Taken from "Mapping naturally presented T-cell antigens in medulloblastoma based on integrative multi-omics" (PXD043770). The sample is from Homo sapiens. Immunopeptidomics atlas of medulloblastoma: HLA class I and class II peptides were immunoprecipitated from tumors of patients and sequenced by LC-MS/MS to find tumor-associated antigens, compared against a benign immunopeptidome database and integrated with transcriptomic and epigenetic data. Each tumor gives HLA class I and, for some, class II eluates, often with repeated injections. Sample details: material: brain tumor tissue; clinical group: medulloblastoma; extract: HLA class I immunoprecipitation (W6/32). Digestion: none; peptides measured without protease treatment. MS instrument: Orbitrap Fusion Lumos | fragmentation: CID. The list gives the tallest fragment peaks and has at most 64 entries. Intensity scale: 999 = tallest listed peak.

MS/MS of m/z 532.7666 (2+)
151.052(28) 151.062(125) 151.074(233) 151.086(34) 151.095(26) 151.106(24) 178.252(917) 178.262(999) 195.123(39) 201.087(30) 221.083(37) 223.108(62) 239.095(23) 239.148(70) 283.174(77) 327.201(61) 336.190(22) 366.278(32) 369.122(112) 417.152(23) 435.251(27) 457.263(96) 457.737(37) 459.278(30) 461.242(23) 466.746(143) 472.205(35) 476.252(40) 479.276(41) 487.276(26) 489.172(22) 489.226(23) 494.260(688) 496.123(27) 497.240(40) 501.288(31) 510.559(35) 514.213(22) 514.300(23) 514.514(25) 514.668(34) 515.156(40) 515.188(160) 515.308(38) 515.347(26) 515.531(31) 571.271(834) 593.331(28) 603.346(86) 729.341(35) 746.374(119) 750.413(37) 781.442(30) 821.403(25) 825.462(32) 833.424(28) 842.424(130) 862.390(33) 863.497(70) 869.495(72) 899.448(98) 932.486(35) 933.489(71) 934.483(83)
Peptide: AIGDDVGTLGF
Est. probability: 0.99
Could also be: n/a
PTMs: none; Monoisotopic mass: 1063.5186 Da; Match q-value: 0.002; Protein's organism: Homo sapiens; Order taken from the database: A1-D5, G7-T8
Identified fragments:
mz,ion
223.108,y2
336.190,y3
494.260,y5
593.331,y6
472.205,b5
571.271,b6
729.341,b8
842.424,b9
899.448,b10
476.252,y5-H2O
862.390,y9-H2O